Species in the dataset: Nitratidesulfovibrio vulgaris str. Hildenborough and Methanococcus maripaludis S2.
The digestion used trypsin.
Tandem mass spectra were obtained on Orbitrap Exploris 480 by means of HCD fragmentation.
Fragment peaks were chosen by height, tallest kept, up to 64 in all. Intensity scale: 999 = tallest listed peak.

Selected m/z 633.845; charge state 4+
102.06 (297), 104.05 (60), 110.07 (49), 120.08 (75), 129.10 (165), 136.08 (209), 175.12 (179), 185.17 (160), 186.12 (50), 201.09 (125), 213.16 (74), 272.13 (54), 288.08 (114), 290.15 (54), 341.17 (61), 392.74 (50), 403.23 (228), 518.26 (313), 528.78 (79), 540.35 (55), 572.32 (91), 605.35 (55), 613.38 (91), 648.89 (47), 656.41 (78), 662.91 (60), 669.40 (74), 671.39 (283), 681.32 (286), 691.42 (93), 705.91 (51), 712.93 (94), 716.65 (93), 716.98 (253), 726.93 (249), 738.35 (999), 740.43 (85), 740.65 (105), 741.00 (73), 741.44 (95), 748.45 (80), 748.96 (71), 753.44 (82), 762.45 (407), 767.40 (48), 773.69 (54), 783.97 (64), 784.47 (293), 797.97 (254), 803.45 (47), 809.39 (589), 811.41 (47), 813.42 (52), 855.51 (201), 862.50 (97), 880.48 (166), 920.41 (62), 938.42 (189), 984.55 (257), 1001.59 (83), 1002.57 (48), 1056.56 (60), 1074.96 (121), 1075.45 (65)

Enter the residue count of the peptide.
25 residues.

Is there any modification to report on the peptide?
No, none.

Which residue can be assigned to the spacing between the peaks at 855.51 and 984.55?
The gap equals 129.04 and corresponds to glutamate (E), which has a residue mass of 129.04.

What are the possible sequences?
RGVGTTVLAEKIVGAAAEAGYDLDR
Conf.: secure

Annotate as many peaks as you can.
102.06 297 imm. E
104.05 60 n/a
110.07 49 n/a
120.08 75 n/a
129.10 165 n/a
136.08 209 imm. Y
175.12 179 y1
185.17 160 VL-CO internal
186.12 50 n/a
201.09 125 AE internal
213.16 74 VL internal
272.13 54 AAE internal
288.08 114 n/a
290.15 54 y2
341.17 61 y5²⁺
392.74 50 b8²⁺
403.23 228 y3
518.26 313 y4
528.78 79 n/a
540.35 55 n/a
572.32 91 b6
605.35 55 n/a
613.38 91 b12²⁺
648.89 47 n/a
656.41 78 n/a
662.91 60 b13²⁺
669.40 74 n/a
671.39 283 b7
681.32 286 y5
691.42 93 b14²⁺
705.91 51 n/a
712.93 94 n/a
716.65 93 n/a
716.98 253 n/a
726.93 249 b15²⁺
738.35 999 y6
740.43 85 n/a
740.65 105 n/a
741.00 73 n/a
741.44 95 n/a
748.45 80 n/a
748.96 71 n/a
753.44 82 n/a
762.45 407 b16²⁺
767.40 48 n/a
773.69 54 n/a
783.97 64 n/a
784.47 293 b8
797.97 254 b17²⁺
803.45 47 n/a
809.39 589 y7
811.41 47 n/a
813.42 52 n/a
855.51 201 b9
862.50 97 b18²⁺
880.48 166 n/a
920.41 62 y8-H2O
938.42 189 y8
984.55 257 b10
1001.59 83 n/a
1002.57 48 n/a
1056.56 60 b22-H2O²⁺
1074.96 121 n/a
1075.45 65 n/a

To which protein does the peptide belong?
phosphoenolpyruvate--glycerone phosphotransferase (DVU_0979, Q72DF0, Nitratidesulfovibrio vulgaris), residues 147 to 171.

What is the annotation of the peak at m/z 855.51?
m/z 855.51 is assigned as b9, that is, the first 9 residues (RGVGTTVLA), charge 1+.

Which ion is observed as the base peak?
The signal at m/z 738.35 corresponds to y6, namely the last 6 residues (GYDLDR), charge 1+.

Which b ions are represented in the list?
b6, b7, b8, b9, b10, b12, b13, b14, b15, b16, b17 and b18.